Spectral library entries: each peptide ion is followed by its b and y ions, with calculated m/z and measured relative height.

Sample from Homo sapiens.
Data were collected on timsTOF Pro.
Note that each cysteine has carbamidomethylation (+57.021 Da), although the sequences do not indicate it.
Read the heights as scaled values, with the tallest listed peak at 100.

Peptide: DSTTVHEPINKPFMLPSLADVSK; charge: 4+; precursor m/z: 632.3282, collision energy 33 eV
448.240 = 19 y4
519.277 = 100 y5
632.361 = 27 y6
641.289 = 14 b6
719.393 = 33 y7
770.332 = 21 b7
816.446 = 24 y8
830.461 = 3 y15^2
867.384 = 14 b8
878.987 = 29 y16^2
980.468 = 4 b9
1004.514 = 22 b18^2
1060.571 = 28 y10
1094.511 = 4 b10
1222.606 = 18 b11
1304.692 = 7 y12

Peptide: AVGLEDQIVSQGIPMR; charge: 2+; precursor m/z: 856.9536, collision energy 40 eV
341.218 = 52 b4
403.212 = 95 y3
470.261 = 77 b5
516.296 = 86 y4
573.318 = 24 y5
585.288 = 62 b6
701.376 = 86 y6
713.346 = 78 b7
788.408 = 53 y7
826.430 = 50 b8
887.477 = 100 y8
1000.561 = 88 y9
1243.646 = 81 y11
1372.689 = 59 y12

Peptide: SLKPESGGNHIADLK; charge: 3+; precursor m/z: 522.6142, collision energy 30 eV
260.197 = 60 y2
348.706 = 78 y6^2
375.224 = 69 y3
434.238 = 88 y8^2
446.261 = 75 y4
506.265 = 58 y10^2
559.345 = 62 y5
570.786 = 100 y11^2
619.312 = 72 y12^2
653.823 = 90 b13^2
696.404 = 43 y6
810.447 = 44 y7
870.432 = 48 b9
924.490 = 44 y9
1011.522 = 35 y10
1140.564 = 43 y11
1237.617 = 34 y12

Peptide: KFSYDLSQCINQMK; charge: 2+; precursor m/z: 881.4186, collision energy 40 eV
278.153 = 34 y2
520.255 = 53 y4
526.266 = 100 b4
633.339 = 22 y5
641.293 = 53 b5
754.377 = 74 b6
793.370 = 45 y6
841.409 = 38 b7
921.428 = 53 y7
969.468 = 11 b8
1008.460 = 32 y8
1129.498 = 54 b9
1236.571 = 13 y10
1356.625 = 18 b11
1486.667 = 36 y12

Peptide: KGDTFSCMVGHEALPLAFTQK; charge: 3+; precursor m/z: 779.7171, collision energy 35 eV
275.171 = 2 y2
301.151 = 4 b3
376.219 = 15 y3
398.668 = 2 b7^2
402.198 = 3 b4
402.734 = 11 y7^2
459.276 = 2 y8^2
513.723 = 2 b9^2
523.287 = 15 y4
542.234 = 2 b10^2
549.267 = 8 b5
594.325 = 15 y5
610.763 = 19 b11^2
627.846 = 3 y11^2
636.299 = 3 b6
656.356 = 8 y12^2
675.284 = 34 b12^2
705.891 = 4 y13^2
707.409 = 8 y6
710.803 = 40 b13^2
767.345 = 43 b14^2
771.411 = 4 y14^2
796.329 = 6 b7
804.461 = 100 y7
815.871 = 5 b15^2
851.426 = 4 y15^2
872.413 = 7 b16^2
894.942 = 13 y16^2
907.932 = 19 b17^2
917.545 = 17 y8
927.370 = 11 b8
968.476 = 5 y17^2
981.466 = 9 b18^2
988.583 = 22 y9
1019.000 = 7 y18^2
1026.438 = 9 b9
1031.990 = 6 b19^2
1076.514 = 5 y19^2
1083.460 = 19 b10
1096.019 = 3 b20^2
1105.024 = 18 y20^2
1117.625 = 14 y10
1220.519 = 1 b11
1254.684 = 3 y11
1311.706 = 4 y12
1349.561 = 1 b12
1410.774 = 1 y13
1420.598 = 1 b13
1533.682 = 6 b14
1541.814 = 2 y14
1630.735 = 1 b15

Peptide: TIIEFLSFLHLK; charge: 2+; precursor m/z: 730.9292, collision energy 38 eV
215.139 = 51 b2
260.197 = 42 y2
328.223 = 65 b3
397.256 = 74 y3
457.266 = 79 b4
510.340 = 35 y4
604.334 = 46 b5
657.408 = 55 y5
744.440 = 65 y6
857.524 = 41 y7
1004.593 = 27 y8
1133.635 = 100 y9
1246.719 = 17 y10